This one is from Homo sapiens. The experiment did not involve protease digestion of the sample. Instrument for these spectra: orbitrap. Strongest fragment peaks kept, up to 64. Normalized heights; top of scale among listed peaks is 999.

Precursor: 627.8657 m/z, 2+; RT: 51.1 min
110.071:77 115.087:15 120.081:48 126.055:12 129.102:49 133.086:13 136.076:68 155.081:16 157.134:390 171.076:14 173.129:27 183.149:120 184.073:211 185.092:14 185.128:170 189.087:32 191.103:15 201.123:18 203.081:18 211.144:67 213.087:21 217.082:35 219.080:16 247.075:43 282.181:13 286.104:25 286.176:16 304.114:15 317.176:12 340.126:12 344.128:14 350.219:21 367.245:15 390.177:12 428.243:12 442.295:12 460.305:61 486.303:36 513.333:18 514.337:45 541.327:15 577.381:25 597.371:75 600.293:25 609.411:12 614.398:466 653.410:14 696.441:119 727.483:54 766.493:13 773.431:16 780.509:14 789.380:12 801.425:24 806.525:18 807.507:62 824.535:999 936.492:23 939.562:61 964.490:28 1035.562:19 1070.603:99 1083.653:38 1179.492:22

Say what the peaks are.
129.102  y1-H2O
157.134  a2
183.149  internal-PL-CO
185.092  internal-DP-CO
185.128  b2
211.144  internal-PL
213.087  internal-DP
219.080  internal-MD-CO
247.075  internal-MD
344.128  internal-MDP
367.245  internal-PLR
577.381  internal-PLPLR
597.371  y5-NH3
614.398  y5
727.483  y6
806.525  y7-H2O
807.507  y7-NH3
824.535  y7
939.562  y8
1070.603  y9

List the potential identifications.
AIMDPLPLRTK
Reliability: 0.99

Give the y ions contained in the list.
y5, y6, y7, y8 and y9.

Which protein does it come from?
Aryl hydrocarbon receptor (AHR, P35869), residues 422 to 432.

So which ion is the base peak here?
The identity of the m/z 824.535 peak is y7: the last 7 residues (PLPLRTK), charge 1+.

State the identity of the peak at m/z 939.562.
The annotation at m/z 939.562 is y8, which stands for the last 8 residues (DPLPLRTK), charge 1+.